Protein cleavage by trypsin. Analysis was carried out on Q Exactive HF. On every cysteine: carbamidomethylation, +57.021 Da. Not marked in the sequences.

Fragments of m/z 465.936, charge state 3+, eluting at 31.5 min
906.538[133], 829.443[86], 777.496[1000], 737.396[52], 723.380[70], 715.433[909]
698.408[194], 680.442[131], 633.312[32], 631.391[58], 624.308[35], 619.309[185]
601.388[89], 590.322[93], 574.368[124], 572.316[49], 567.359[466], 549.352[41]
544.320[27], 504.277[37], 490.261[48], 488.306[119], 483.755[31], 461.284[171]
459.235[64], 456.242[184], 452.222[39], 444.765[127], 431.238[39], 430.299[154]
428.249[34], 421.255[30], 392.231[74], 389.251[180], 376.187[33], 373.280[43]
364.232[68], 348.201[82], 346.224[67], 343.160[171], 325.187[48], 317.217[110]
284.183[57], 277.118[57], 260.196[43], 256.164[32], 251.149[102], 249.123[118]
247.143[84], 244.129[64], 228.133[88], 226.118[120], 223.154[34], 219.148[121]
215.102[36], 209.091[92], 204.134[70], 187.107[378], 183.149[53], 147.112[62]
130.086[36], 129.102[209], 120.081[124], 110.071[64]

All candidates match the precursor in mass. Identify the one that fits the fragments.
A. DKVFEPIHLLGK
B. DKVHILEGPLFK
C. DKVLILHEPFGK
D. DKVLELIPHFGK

Option: A; peptide: DKVFEPIHLLGK. Per candidate, the matched b and y ions number 15 for A, 3 for B, 3 for C and 4 for D.

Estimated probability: 99%
Labelled peaks:
mz,ion
147.112,y1 +K
204.134,y2 +G
317.217,y3 +L
430.299,y4 +L
567.359,y5 +H
284.183,y5^2
680.442,y6 +I
777.496,y7 +P
389.251,y7^2
906.538,y8 +E
244.129,b2 +DK
490.261,b4 +VF
619.309,b5 +E
829.443,b7 +PI
483.755,b8^2 +H
129.102,y1-H2O
130.086,y1-NH3
187.107,y2-NH3
444.765,y8-H2O^2
226.118,b2-H2O
325.187,b3-H2O
219.148,VF-CO internal
223.154,IH-CO internal
247.143,VF internal
249.123,FE-CO internal
251.149,IH internal
277.118,FE internal
348.201,PIH internal
364.232,IHL internal
376.187,VFE internal
421.255,HLLG internal
461.284,PIHL internal
504.277,KVFE internal
574.368,PIHLL internal
631.391,PIHLLG internal
110.071,imm H
120.081,imm F